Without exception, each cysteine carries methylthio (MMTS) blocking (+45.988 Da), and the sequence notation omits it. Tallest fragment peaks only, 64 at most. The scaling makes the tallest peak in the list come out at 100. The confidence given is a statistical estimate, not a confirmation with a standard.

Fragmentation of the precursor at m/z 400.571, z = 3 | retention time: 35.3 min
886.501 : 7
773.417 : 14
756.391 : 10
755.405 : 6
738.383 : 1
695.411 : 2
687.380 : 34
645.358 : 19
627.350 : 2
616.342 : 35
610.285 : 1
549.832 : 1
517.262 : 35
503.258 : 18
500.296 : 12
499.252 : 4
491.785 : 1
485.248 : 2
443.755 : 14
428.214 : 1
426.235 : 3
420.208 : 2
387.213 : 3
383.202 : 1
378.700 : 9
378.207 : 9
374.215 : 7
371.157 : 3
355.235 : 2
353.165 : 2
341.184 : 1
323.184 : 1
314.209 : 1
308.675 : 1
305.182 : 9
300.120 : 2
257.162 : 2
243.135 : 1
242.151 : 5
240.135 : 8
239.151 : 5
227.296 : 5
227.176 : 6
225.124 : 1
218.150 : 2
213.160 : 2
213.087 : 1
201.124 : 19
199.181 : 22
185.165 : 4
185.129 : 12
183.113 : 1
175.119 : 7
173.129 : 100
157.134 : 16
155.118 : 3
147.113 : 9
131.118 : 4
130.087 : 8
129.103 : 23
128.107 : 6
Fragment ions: 147.11: y1 +K, 218.15: y2 +A, 305.18: y3 +S, 420.21: y4 +D, 517.26: y5 +P, 645.36: y6 +K, 323.18: y6^2+, 773.42: y7 +Q, 387.21: y7^2+, 886.50: y8 +L, 443.76: y8^2+, 500.30: y9^2+ +L, 549.83: y10^2+ +V, 201.12: b2 +TV, 314.21: b3 +L, 491.79: b9^2+, 129.10: y1-H2O, 130.09: y1-NH3, 499.25: y5-H2O, 627.35: y6-H2O, 755.41: y7-H2O, 756.39: y7-NH3, 378.21: y7-H2O^2+, 378.70: y7-NH3^2+, 183.11: b2-H2O, 173.13: a2, 185.17: int. VL-CO, 199.18: int. LL-CO, 213.09: int. PD, 213.16: int. VL, 227.18: int. LL, 242.15: int. LQ, 257.16: int. QK, 300.12: int. PDS, 341.18: int. KPD, 355.24: int. LLQ, 371.16: int. PDSA, 428.21: int. KPDS
Likeliest peptide: TVLLQKPDSAK
Chance of being right: 99%
Modifications: none
Chemical formula: C53H94N14O17
Cleavages seen: 10 of 10
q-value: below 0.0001
Neutral mass: 1198.691 Da

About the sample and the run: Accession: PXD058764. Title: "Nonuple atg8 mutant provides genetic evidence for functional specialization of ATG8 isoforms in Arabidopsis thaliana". The sample derives from Arabidopsis thaliana. The sample: strain: Col-0; material: seedlings, 7-day-old; extract: streptavidin pull-down of biotinylated proteins, on-bead trypsin digest. Enzymatic digestion was performed using trypsin. Instrument used: Orbitrap Exploris 480. Fragmentation used: HCD.